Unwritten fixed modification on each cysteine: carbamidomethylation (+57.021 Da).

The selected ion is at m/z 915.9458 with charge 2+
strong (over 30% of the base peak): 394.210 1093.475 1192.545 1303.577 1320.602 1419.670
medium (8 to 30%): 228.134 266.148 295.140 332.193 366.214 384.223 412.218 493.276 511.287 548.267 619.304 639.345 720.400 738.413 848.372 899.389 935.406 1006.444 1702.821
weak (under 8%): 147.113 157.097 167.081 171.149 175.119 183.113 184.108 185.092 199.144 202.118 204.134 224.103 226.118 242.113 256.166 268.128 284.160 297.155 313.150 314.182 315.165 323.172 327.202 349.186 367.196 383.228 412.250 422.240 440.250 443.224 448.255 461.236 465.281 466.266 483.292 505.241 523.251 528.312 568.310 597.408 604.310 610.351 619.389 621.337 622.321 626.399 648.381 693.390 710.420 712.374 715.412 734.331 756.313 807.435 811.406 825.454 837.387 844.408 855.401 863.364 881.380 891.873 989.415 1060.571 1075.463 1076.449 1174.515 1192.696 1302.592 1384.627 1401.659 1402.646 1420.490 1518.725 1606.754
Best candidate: AGPSVVQVSASNDASEQGK 99%
Monoisotopic mass: 1829.8755 Da; Precursor error: +0.8 ppm; Intensity explained: 83%; Source protein: Putative 2-alkenal reductase (NVIE_011300, A0A060HP70); Position in protein: 87-105; Order not fixed by the main ion series: A1-G2
Fragment annotation:
- y1, 147.113
- int PS-CO, 157.097
- int PS-H2O, 167.081
- int VV-CO, 171.149
- int PS, 185.092
- int VV, 199.144
- y2, 204.134
- int GPS-H2O, 224.103
- b3, 226.118
- int VQ, 228.134
- int GPS, 242.113
- int PSV-H2O, 266.148
- int PSV, 284.160
- b4-H2O, 295.140
- b4, 313.150
- y3-H2O, 314.182
- y3-NH3, 315.165
- int VVQ, 327.202
- y3, 332.193
- int PSVV, 383.228
- a5, 384.223
- b5-H2O, 394.210
- b5, 412.218
- y4-H2O, 443.224
- y4, 461.236
- a6, 483.292
- b6-H2O, 493.276
- b6, 511.287
- y5, 548.267
- int PSVVQV, 610.351
- y6, 619.304
- b7-H2O, 621.337
- b7-NH3, 622.321
- b7, 639.345
- a8, 710.420
- b8-H2O, 720.400
- y7, 734.331
- b8, 738.413
- b9-H2O, 807.435
- y8, 848.372
- y9, 935.406
- y10-NH3, 989.415
- y10, 1006.444
- y11-H2O, 1075.463
- y11-NH3, 1076.449
- y11, 1093.475
- y12, 1192.545
- y13-H2O, 1302.592
- y13-NH3, 1303.577
- y13, 1320.602
- y14-H2O, 1401.659
- y14-NH3, 1402.646
- y14, 1419.670
- y15, 1518.725
- y17, 1702.821

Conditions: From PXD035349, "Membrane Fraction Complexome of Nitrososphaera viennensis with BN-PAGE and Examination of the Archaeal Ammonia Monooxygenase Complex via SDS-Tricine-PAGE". Source species: Nitrososphaera viennensis EN76. The sample: strain: EN76; material: membrane fraction; medium: freshwater medium with ammonium chloride and pyruvate; setting: continuous bioreactor culture; extract: n-dodecyl-beta-D-maltoside solubilised membrane proteins, gel bands. The proteins had been digested by trypsin. Tandem mass spectra were obtained on Q Exactive HF. Multiply charged fragments may be listed at their singly charged m/z, since the data were charge-deconvoluted.